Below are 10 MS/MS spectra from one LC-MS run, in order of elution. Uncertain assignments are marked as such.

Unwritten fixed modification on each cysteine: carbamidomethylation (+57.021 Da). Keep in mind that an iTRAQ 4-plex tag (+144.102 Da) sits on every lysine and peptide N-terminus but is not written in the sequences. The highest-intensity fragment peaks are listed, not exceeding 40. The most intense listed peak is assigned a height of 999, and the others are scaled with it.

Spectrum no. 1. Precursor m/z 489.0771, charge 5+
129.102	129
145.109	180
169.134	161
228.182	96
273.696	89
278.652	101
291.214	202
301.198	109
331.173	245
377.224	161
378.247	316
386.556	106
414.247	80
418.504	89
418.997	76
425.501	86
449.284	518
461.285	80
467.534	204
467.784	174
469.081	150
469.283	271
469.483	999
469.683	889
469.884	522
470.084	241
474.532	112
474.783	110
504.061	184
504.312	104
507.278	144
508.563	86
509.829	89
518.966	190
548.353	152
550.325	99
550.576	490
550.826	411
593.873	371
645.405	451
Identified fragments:
- y1, 291.21
- y2, 378.25
- y3, 449.28
- y4, 548.35
- y5, 645.41
- y7^2, 509.83
- y9^2, 593.87
- b2, 331.17
- b4-H3PO4^2, 278.65
- parent-H3PO4^5, 469.48
- cleaved tag, 145.11
- parent-H3PO4^5 isotope, 469.68
- parent-H3PO4^5 2nd isotope, 469.88
- parent-H3PO4^5 3rd isotope, 470.08
Hits:
#1 ADS[+79.9663]RESLKPATKPVASK 80%
#2 ADSRES[+79.9663]LKPATKPVASK 20%

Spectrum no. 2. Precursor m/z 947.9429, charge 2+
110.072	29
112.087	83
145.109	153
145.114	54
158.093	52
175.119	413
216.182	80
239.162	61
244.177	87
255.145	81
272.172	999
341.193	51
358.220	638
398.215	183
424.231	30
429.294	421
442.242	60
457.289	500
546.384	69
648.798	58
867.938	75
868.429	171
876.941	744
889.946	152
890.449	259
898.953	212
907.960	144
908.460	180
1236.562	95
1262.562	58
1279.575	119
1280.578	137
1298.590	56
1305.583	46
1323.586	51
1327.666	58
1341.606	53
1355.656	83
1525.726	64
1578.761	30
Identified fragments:
- y1, 175.12
- y2, 272.17
- b1, 244.18
- b2, 358.22
- b3, 457.29
- b11, 1355.66
- y1-NH3, 158.09
- y2-NH3, 255.15
- y4-H3PO4, 442.24
- b2-NH3, 341.19
- b13-H3PO4, 1525.73
- a1, 216.18
- a3, 429.29
- a11, 1327.67
- parent-H3PO4^2, 898.95
- immonium R-NH3, 112.09
- cleaved tag, 145.11
Hits:
#1 VNVPEESRNGETS[+79.9663]PR 90%

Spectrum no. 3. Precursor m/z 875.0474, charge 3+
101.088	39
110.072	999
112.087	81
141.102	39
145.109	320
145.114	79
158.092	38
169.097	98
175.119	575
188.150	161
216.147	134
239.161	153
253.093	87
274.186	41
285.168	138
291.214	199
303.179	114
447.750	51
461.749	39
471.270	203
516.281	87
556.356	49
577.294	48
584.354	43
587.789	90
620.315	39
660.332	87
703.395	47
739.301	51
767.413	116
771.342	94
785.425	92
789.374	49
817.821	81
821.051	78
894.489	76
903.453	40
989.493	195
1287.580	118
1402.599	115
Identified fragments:
- y1, 175.12
- y5, 577.29
- b1, 216.15
- b2, 303.18
- b4, 471.27
- b5, 584.35
- b8, 785.43
- b9^2, 461.75
- b11^2, 587.79
- y1-NH3, 158.09
- y6-CH4SO, 660.33
- y7-CH4SO, 789.37
- b2-H2O, 285.17
- b8-H2O, 767.41
- a1, 188.15
- a5, 556.36
- internal-PA-CO, 141.10
- internal-PA, 169.10
- internal-HD, 253.09
- immonium H, 110.07
- immonium R-NH3, 112.09
- cleaved tag, 145.11
Hits:
#1 ASPALGSGHHDGSGDS[+79.9663]LEM[+15.9949]SSLDR 60%
#2 ASPALGSGHHDGS[+79.9663]GDSLEM[+15.9949]SSLDR 25%

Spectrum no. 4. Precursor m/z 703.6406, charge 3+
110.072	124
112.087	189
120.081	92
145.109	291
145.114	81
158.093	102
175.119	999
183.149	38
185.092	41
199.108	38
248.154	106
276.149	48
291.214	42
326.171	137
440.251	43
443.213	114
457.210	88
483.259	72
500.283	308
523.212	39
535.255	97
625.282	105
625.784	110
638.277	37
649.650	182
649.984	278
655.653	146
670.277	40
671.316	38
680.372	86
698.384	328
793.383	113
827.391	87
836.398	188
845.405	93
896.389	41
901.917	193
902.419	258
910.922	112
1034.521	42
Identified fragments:
- y1, 175.12
- y4, 500.28
- y6, 698.38
- b1, 276.15
- b3, 523.21
- b4, 670.28
- b6^2, 457.21
- y1-NH3, 158.09
- y4-NH3, 483.26
- y6-H2O, 680.37
- b6-NH3, 896.39
- a1, 248.15
- internal-PS, 185.09
- internal-PT, 199.11
- internal-PLD, 326.17
- immonium R-NH3, 112.09
- immonium F, 120.08
- cleaved tag, 145.11
Hits:
#1 MSCFSRPSM[+15.9949]S[+79.9663]PTPLDR 80%
#2 MSCFSRPS[+79.9663]M[+15.9949]SPTPLDR 5%

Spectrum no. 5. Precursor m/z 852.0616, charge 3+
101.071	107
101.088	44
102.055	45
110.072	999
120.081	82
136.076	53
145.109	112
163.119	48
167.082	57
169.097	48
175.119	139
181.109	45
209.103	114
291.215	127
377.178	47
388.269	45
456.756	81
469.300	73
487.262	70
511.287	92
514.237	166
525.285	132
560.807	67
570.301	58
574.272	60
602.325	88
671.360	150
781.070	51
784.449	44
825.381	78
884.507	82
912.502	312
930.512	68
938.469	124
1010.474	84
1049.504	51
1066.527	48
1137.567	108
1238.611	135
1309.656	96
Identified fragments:
- y3, 377.18
- y4, 514.24
- b7, 1010.47
- b8^2, 574.27
- y7-H3PO4, 825.38
- y8-H3PO4, 938.47
- y9-H3PO4, 1066.53
- y10-H3PO4, 1137.57
- y11-H3PO4, 1238.61
- y12-H3PO4, 1309.66
- b3-H3PO4, 469.30
- b5-H3PO4, 671.36
- b6-H3PO4, 784.45
- b7-H3PO4, 912.50
- b7-H3PO4^2, 456.76
- b8-H3PO4^2, 525.29
- b9-H3PO4^2, 560.81
- internal-HA-CO, 181.11
- internal-HA, 209.10
- immonium Q, 101.07
- immonium E, 102.06
- immonium H, 110.07
- cleaved tag, 145.11
Hits:
#1 RVS[+79.9663]SDLQHATAQLS[+79.9663]LEHRDS 50%
#2 RVSS[+79.9663]DLQHATAQLS[+79.9663]LEHRDS 45%

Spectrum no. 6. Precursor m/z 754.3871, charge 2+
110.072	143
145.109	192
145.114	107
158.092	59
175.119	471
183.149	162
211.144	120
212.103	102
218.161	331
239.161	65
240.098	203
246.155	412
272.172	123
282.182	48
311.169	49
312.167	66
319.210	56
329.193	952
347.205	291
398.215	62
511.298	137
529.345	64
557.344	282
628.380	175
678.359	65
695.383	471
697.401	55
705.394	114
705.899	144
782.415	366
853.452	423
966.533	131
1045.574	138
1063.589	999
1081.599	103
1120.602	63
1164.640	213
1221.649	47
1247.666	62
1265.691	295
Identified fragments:
- y1, 175.12
- y3, 329.19
- b1, 246.16
- b2, 347.21
- b4, 557.34
- b5, 628.38
- y1-NH3, 158.09
- y3-NH3, 312.17
- y4-H3PO4, 398.22
- y5-H3PO4, 511.30
- y7-H3PO4, 695.38
- y8-H3PO4, 782.42
- y9-H3PO4, 853.45
- y10-H3PO4, 966.53
- y11-H3PO4, 1063.59
- y12-H3PO4, 1164.64
- b6-H2O, 697.40
- b10-H3PO4, 1081.60
- a1, 218.16
- a2, 319.21
- a4, 529.35
- parent-H3PO4^2, 705.39
- internal-PL-CO, 183.15
- internal-PL, 211.14
- internal-PLA, 282.18
- cleaved tag, 145.11
- parent-H3PO4^2 isotope, 705.90
Hits:
#1 TTPLASPSLS[+79.9663]PGR 99%

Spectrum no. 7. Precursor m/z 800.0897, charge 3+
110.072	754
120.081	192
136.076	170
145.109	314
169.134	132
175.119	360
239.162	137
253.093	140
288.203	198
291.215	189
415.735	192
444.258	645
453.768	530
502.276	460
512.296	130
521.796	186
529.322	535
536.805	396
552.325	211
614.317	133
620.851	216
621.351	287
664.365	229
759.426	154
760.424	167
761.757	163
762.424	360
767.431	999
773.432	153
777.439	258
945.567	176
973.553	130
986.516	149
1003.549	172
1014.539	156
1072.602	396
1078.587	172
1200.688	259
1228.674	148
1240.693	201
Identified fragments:
- y1, 291.22
- y4, 552.33
- y7^2, 453.77
- b3, 529.32
- b5, 777.44
- b7, 973.55
- b10, 1228.67
- y9-H3PO4, 1072.60
- y9-H3PO4^2, 536.81
- y11-H3PO4, 1240.69
- y11-H3PO4^2, 620.85
- y12-H3PO4^2, 664.37
- y14-H3PO4^2, 762.42
- b3-NH3, 512.30
- b5-H2O, 759.43
- b8-H2O^2, 521.80
- a7, 945.57
- a10, 1200.69
- parent-H3PO4^3, 767.43
- immonium F, 120.08
- cleaved tag, 145.11
- y11-H3PO4^2 isotope, 621.35
Hits:
#1 RIDFTPVSPAPS[+79.9663]PTRGFGK 85%

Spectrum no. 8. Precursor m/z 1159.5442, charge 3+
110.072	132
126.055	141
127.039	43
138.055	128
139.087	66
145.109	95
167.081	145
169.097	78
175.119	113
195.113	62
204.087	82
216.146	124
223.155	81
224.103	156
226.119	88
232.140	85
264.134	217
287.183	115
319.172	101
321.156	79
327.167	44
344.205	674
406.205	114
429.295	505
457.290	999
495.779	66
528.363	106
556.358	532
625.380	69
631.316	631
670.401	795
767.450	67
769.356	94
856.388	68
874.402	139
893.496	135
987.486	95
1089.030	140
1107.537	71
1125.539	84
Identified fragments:
- y1, 175.12
- y2, 232.14
- y3, 319.17
- y4, 406.21
- y6, 631.32
- b1, 216.15
- b2, 287.18
- b3, 344.21
- b4, 457.29
- b5, 556.36
- b6, 670.40
- b7, 767.45
- y9-H3PO4, 874.40
- y10-H3PO4, 987.49
- b9-H3PO4, 893.50
- a4, 429.30
- a5, 528.36
- internal-PP, 195.11
- internal-PQ, 226.12
- internal-PTQ, 327.17
- immonium H, 110.07
- cleaved tag, 145.11
Hits:
#1 AAGLVNPGS[+79.9663]PPPPTQQNQYIHISSS[+79.9663]PQSSGR 70%
#2 AAGLVNPGS[+79.9663]PPPPTQQNQYIHIS[+79.9663]SSPQSSGR 15%
#3 AAGLVNPGS[+79.9663]PPPPTQQNQYIHISS[+79.9663]SPQSSGR 10%

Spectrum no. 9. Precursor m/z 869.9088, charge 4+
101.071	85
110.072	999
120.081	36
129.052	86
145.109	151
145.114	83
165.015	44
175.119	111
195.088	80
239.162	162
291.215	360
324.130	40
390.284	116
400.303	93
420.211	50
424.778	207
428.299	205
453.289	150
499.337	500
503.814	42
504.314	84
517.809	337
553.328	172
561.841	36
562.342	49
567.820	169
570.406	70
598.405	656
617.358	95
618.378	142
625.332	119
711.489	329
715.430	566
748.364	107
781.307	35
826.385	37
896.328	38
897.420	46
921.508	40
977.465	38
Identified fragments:
- y1, 291.22
- y2, 390.28
- y4, 618.38
- y5, 715.43
- b3, 428.30
- b4, 499.34
- b5, 598.41
- b6, 711.49
- b7^2, 424.78
- b8^2, 453.29
- b9^2, 517.81
- b10^2, 553.33
- b11^2, 617.36
- a3, 400.30
- a5, 570.41
- internal-HG, 195.09
- internal-HGE, 324.13
- immonium Q, 101.07
- immonium H, 110.07
- cleaved tag, 145.11
Hits:
#1 LGLAVIHGEAQCT[+79.9663]ELDM[+15.9949]DDGRH[+15.9949]SPPMVK 50%
#2 LGLAVIHGEAQCTELDM[+15.9949]DDGRHS[+79.9663]PPM[+15.9949]VK 35%

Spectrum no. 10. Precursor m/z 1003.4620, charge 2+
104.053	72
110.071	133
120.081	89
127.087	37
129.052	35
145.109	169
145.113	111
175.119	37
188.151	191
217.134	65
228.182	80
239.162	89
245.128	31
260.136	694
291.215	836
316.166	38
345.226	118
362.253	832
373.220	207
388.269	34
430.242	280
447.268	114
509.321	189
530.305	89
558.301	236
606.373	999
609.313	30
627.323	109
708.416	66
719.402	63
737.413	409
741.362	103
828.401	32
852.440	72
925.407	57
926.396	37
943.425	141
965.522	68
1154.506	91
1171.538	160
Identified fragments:
- y1, 291.22
- y2, 362.25
- y3, 509.32
- y4, 606.37
- y5, 737.41
- y6, 852.44
- y7, 965.52
- b1, 260.14
- b2, 373.22
- b3, 430.24
- b4, 558.30
- b5-H3PO4, 627.32
- b6-H3PO4, 741.36
- b7-H3PO4, 828.40
- b8-H3PO4, 943.43
- b10-H3PO4, 1171.54
- a2, 345.23
- a4, 530.31
- internal-PF-CO, 217.13
- internal-PF, 245.13
- internal-PFA, 316.17
- immonium M, 104.05
- immonium F, 120.08
- cleaved tag, 145.11
Hits:
#1 DLGQS[+79.9663]NSDLDMPFAK 70%
#2 DLGQSNS[+79.9663]DLDMPFAK 30%

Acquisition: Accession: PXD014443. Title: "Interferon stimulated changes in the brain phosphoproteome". The sample material stems from Mus musculus. Urea/thiourea lysis, reduction/alkylation, trypsin digestion, 4-plex iTRAQ labelling, phosphopeptide enrichment into single, multi and non-phosphorylated pools, offline HILIC fractionation (10 fractions), DDA on Q Exactive Plus. Sample conditions: material: primary astrocytes; extract: singly phosphorylated peptides; fraction: 2. The peptides come from proteins digested with trypsin.